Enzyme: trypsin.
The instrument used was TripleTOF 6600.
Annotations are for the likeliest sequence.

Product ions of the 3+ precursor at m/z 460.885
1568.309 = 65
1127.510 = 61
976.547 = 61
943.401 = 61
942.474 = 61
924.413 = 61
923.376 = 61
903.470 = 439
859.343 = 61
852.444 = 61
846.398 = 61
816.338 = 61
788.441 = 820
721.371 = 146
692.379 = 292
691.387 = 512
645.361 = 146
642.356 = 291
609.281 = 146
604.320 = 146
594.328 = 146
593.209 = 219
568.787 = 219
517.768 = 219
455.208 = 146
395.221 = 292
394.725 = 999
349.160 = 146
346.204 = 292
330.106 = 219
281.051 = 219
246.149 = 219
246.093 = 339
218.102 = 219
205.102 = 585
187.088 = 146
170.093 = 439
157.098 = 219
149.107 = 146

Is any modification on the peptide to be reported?
No modifications to list.

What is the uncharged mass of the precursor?
1379.633 Da, which is the difference m/z − 1.00728 multiplied by 3.

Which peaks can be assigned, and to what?
y6 594.33 | y7 691.39 | y7^2+ 346.20 | y8 788.44 | y8^2+ 394.73 | y9 903.47 | y10^2+ 517.77 | b2 246.09 | b5 593.21 | b3-17 330.11 | b9-18 923.38 | p-17^3+ 455.21 | internal GV 157.10 | internal GPHG 349.16

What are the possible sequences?
* NMTMDPPGPHGVK (99%)

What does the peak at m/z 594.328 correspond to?
Ion y6 is the peak at m/z 594.328: the last 6 residues (GPHGVK), charge 1+.

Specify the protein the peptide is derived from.
Aconitate hydratase (LOC101495121, A0A1S2Z8R6), residues 736 to 748.

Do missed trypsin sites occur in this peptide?
None present.